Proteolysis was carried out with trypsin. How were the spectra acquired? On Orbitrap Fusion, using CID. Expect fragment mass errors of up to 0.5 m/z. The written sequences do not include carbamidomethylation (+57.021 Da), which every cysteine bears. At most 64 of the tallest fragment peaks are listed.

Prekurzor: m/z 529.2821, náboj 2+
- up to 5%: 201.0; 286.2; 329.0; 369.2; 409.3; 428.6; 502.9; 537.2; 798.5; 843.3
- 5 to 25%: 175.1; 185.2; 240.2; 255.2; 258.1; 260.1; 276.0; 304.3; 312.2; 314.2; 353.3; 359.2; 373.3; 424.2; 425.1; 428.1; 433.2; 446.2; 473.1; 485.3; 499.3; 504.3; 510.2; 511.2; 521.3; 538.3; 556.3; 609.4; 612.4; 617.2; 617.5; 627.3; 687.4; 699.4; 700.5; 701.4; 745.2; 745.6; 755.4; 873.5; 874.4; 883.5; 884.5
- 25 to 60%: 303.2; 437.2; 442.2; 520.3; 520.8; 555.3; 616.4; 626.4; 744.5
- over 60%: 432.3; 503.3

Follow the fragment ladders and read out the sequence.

Neutral precursor mass: 1056.550 Da, from m/z 529.2821 at charge 2+.

Start at 19.018 (water plus a proton) and follow the y series from the C-terminus:
y1 175.1: +156.1 = R
y2 303.2: +128.1 = K/Q
y3 432.3: +129.1 = E
y4 503.3: +71.0 = A
y5 616.4: +113.1 = L/I
y6 744.5: +128.1 = K/Q
y7 873.5: +129.0 = E
Final y -> MH+: 184.1 = perhaps A + L/I, or P + S (order unknown)

b series, read from the N-terminus, starting from a proton (1.007):
b2 185.2: +184.2 = perhaps A + L/I, or P + S (order unknown)
b3 314.2: +129.0 = E
b4 442.2: +128.0 = K/Q
b5 555.3: +113.1 = L/I
b6 626.4: +71.1 = A
b7 755.4: +129.0 = E
b8 883.5: +128.1 = K/Q
From the last b ion up to MH+ less water: 156.0 = R

Combined: [gap 184.2]E(K/Q)LAE(K/Q)R. These steps give only the mass of each gap. Leu and Ile weigh the same, so both are written L.

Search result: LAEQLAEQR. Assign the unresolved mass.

- LA: calculated 184.121, observed 184.2
The whole peptide comes to 1056.556 Da, against 1056.550 measured.

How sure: secure
Fragment matches:
| m/z | ion |
|---|---|
| 175.1 | y1 |
| 303.2 | y2 |
| 432.3 | y3 |
| 503.3 | y4 |
| 616.4 | y5 |
| 744.5 | y6 |
| 873.5 | y7 |
| 437.2 | y7^2 |
| 185.2 | b2 |
| 314.2 | b3 |
| 442.2 | b4 |
| 555.3 | b5 |
| 626.4 | b6 |
| 755.4 | b7 |
| 883.5 | b8 |
| 485.3 | y4-H2O |
| 424.2 | b4-H2O |
| 537.2 | b5-H2O |
| 538.3 | b5-NH3 |
| 609.4 | b6-NH3 |
| 520.8 | p-H2O^2 |
| 433.2 | y3 isotope |
| 504.3 | y4 isotope |
| 556.3 | b5 isotope |
| 617.2 | y5 isotope |
| 627.3 | b6 isotope |
| 874.4 | y7 isotope |